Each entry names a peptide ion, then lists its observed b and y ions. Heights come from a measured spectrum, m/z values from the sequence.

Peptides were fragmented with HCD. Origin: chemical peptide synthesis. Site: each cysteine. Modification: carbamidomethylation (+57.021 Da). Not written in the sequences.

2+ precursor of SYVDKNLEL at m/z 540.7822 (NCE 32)
	(251.103, 999) = b(2)
	(830.462, 719) = y(7)
	(132.102, 480) = y(1)
	(731.393, 480) = y(6)
	(707.336, 310) = b(6)
	(820.420, 280) = b(7)
	(616.366, 150) = y(5)
	(949.463, 140) = b(8)
	(350.171, 80) = b(3)
	(593.293, 70) = b(5)
	(261.145, 60) = y(2)
	(465.198, 50) = b(4)
	(488.271, 30) = y(4)
	(415.735, 20) = y(7) 2+

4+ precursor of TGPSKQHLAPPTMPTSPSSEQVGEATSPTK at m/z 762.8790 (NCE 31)
	(790.394, 999) = y(8)
	(920.495, 529) = b(9)
	(673.848, 370) = b(13) 2+
	(345.213, 350) = y(3)
	(889.463, 320) = y(9)
	(816.414, 270) = b(16) 2+
	(432.245, 240) = y(4)
	(604.330, 190) = y(6)
	(1017.521, 190) = y(10)
	(709.344, 140) = y(14) 2+
	(817.400, 130) = y(24) 3+
	(608.328, 120) = b(12) 2+
	(1080.523, 120) = b(21) 2+
	(1346.688, 120) = b(13)
	(733.373, 110) = y(7)
	(533.293, 100) = y(5)
	(460.751, 90) = b(9) 2+
	(599.315, 90) = b(6)
	(1016.494, 90) = b(20) 2+
	(772.898, 70) = b(15) 2+
	(1417.681, 70) = y(14)
	(849.458, 60) = b(8)
	(908.457, 60) = b(18) 2+
	(248.160, 50) = y(2)
	(509.277, 50) = b(10) 2+
	(1233.596, 50) = y(12)
	(147.113, 40) = y(1)
	(425.233, 40) = b(8) 2+
	(951.973, 40) = b(19) 2+
	(1146.564, 40) = y(11)
	(1320.628, 40) = y(13)
	(368.690, 30) = b(7) 2+
	(736.374, 30) = b(7)
	(1215.648, 30) = b(12)
	(159.076, 20) = b(2)
	(471.256, 20) = b(5)
	(557.804, 20) = b(11) 2+
	(722.374, 20) = b(14) 2+
	(934.452, 20) = b(28) 3+
	(752.860, 10) = y(15) 2+

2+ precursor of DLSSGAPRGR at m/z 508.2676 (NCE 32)
	(450.754, 999) = y(9) 2+
	(394.212, 170) = y(8) 2+
	(229.118, 140) = b(2)
	(787.417, 70) = y(8)
	(350.696, 50) = y(7) 2+
	(316.150, 40) = b(3)
	(485.294, 40) = y(4)
	(700.385, 40) = y(7)
	(175.119, 30) = y(1)
	(232.140, 30) = y(2)
	(613.353, 30) = y(6)
	(278.669, 20) = y(5) 2+
	(307.180, 20) = y(6) 2+
	(841.416, 10) = b(9)

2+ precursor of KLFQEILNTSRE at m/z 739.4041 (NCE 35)
	(1236.622, 999) = y(10)
	(719.368, 832) = y(6)
	(961.495, 832) = y(8)
	(832.452, 770) = y(7)
	(1089.553, 729) = y(9)
	(606.284, 541) = y(5)
	(242.186, 312) = b(2)
	(1349.706, 291) = y(11)
	(389.255, 229) = b(3)
	(492.241, 208) = y(4)
	(391.194, 167) = y(3)
	(646.356, 104) = b(5)
	(759.440, 104) = b(6)
	(304.162, 62) = y(2)
	(665.878, 62) = b(11) 2+
	(517.313, 42) = b(4)
	(872.524, 42) = b(7)
	(148.060, 21) = y(1)

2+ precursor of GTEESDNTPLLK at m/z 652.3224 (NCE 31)
	(470.334, 999) = y(4)
	(887.483, 879) = y(8)
	(1016.526, 470) = y(9)
	(147.113, 430) = y(1)
	(159.076, 320) = b(2)
	(260.197, 320) = y(2)
	(800.451, 320) = y(7)
	(685.424, 250) = y(6)
	(571.381, 210) = y(5)
	(1145.568, 190) = y(10)
	(288.119, 150) = b(3)
	(417.162, 100) = b(4)
	(373.281, 70) = y(3)
	(444.245, 30) = y(8) 2+
	(623.812, 30) = y(11) 2+
	(834.311, 30) = b(8)
	(573.288, 10) = y(10) 2+
	(619.221, 10) = b(6)
	(1157.532, 10) = b(11)

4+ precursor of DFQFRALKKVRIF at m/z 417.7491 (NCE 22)
	(469.298, 999) = y(11) 3+
	(426.612, 260) = y(10) 3+
	(518.321, 200) = y(12) 3+
	(263.103, 50) = b(2)
	(377.589, 30) = y(9) 3+
	(331.721, 20) = y(5) 2+
	(487.829, 20) = y(8) 2+
	(534.340, 20) = y(4)
	(166.086, 10) = y(1)